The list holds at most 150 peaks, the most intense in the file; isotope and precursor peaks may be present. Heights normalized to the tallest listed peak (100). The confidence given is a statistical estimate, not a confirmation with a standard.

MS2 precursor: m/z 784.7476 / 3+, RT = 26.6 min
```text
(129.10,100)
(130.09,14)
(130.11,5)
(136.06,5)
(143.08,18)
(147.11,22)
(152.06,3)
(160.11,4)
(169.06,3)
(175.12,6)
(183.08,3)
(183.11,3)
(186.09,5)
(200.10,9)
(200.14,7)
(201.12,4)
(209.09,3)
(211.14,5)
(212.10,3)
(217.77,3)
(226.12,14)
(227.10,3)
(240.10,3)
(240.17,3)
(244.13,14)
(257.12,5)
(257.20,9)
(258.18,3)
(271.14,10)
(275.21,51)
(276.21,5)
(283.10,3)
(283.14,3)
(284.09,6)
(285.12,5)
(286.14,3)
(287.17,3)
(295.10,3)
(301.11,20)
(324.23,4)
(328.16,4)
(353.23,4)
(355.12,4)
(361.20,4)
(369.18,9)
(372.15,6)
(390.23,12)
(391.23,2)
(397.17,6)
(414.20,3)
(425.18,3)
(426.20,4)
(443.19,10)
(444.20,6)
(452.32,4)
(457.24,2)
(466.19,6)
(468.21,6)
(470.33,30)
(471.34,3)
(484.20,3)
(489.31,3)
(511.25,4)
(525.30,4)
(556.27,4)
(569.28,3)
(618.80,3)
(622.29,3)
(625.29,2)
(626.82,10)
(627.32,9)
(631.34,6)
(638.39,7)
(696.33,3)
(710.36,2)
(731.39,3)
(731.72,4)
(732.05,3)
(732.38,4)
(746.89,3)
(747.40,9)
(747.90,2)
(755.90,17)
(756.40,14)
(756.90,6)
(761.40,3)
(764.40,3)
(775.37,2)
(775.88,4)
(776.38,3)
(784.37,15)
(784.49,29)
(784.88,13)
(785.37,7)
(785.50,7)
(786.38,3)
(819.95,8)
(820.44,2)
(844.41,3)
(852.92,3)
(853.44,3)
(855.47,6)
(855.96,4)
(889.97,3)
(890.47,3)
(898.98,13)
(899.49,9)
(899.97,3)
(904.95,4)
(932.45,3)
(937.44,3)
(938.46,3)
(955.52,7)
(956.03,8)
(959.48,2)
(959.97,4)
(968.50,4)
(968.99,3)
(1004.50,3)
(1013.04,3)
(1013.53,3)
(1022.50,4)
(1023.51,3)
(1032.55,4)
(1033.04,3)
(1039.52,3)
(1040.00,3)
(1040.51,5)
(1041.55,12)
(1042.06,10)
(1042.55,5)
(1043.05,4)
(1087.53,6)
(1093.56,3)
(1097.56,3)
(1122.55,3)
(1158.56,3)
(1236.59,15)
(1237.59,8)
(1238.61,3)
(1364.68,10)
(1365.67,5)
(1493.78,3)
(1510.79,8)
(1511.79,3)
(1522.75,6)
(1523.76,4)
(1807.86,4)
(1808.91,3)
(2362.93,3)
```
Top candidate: AAQGDLSAKPVRAPNEGSNVDKK, probability 0.99
PTMs: none; Chemical formula: C98H166N32O35; Calculated mass: 2351.2193 Da; Matched intensity: 50%; Cleavages seen: 15 of 22; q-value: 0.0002; Residues the ladder does not order: P10-R12, P14-E16, G17-N19
Peak annotations: 129.10 = y1-H2O | 130.09 = y1-NH3 | 130.11 = y1-H2O 13C | 143.08 = b2 | 147.11 = y1 | 257.12 = int(AQG) | 257.20 = y2-H2O | 258.18 = y2-NH3 | 271.14 = b3 | 275.21 = y2 | 276.21 = y2 13C | 283.14 = int(APN) | 286.14 = int(GDL) | 287.17 = int(SAK) | 301.11 = int(QGD) | 328.16 = b4 | 353.23 = int(PVR) | 372.15 = int(AQGD) | 390.23 = y3 | 414.20 = int(QGDL) | 425.18 = b5-H2O | 443.19 = b5 | 489.31 = y4 | 556.27 = b6 | 625.29 = b7-H2O | 696.33 = b8-H2O | 746.89 = y14-H2O^2 | 747.40 = y7 | 755.90 = y14^2 | 756.40 = y14^2 13C | 756.90 = y14^2 13C2 | 819.95 = y15^2 | 820.44 = y15^2 13C | 855.47 = y16^2 | 855.96 = y16^2 13C | 889.97 = y17-H2O^2 | 890.47 = y17-NH3^2 | 898.98 = y17^2 | 899.49 = y17^2 13C | 955.52 = y18^2 | 956.03 = y18^2 13C | 1013.04 = y19^2 | 1032.55 = y20-H2O^2 | 1033.04 = y20-NH3^2 | 1039.52 = b21^2 | 1041.55 = y20^2 | 1042.06 = y20^2 13C | 1087.53 = y10 | 1158.56 = y11 | 1493.78 = y14-NH3 | 1510.79 = y14 | 1511.79 = y14 13C

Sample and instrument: Sample conditions: material: conidial surface peptides (trypsin shaving); medium: potato dextrose agar. The sample was digested using trypsin. Acquired on Q Exactive HF.